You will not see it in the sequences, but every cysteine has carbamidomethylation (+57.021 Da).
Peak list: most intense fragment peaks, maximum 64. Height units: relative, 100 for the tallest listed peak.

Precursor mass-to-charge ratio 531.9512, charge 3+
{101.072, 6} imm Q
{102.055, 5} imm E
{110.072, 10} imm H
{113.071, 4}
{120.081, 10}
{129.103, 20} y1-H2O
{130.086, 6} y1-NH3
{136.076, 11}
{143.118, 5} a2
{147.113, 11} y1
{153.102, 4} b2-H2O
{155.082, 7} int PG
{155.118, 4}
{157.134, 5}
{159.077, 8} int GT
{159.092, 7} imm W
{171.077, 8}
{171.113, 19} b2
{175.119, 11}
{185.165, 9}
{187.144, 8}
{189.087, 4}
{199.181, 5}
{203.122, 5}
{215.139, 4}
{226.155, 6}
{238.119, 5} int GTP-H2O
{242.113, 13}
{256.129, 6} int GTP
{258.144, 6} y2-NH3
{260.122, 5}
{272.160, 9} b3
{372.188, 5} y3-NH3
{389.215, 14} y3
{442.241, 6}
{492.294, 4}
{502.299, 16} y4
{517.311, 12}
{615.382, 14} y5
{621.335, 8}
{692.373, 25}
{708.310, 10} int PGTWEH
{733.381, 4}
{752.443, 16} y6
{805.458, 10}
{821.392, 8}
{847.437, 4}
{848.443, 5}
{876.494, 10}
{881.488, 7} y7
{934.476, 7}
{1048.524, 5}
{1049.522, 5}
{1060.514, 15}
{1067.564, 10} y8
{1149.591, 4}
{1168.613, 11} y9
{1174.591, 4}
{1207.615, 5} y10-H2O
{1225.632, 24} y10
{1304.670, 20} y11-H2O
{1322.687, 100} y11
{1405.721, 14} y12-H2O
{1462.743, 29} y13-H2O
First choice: LGTPGTWEHIINQK [0.99]
Mods: none
Formula: C72H112N20O21
Calculated monoisotopic mass: 1592.8311 Da
Explained intensity: 63%
Backbone bonds with an ion: 11 of 13
Source protein: Aspartate aminotransferase (Tb10.70.3710, Q38BN3)
Protein positions: 334-347
Taxon: Trypanosoma brucei
Measured neutral mass: 1592.832 Da
Stretches of unproven order: L1-G2, N12-Q13

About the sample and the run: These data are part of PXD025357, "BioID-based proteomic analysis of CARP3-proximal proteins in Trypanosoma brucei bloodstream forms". The origin of the sample is Trypanosoma brucei. Proteolysis: trypsin. Run on Q Exactive. Multiply charged fragments may be listed at their singly charged m/z, since the data were charge-deconvoluted.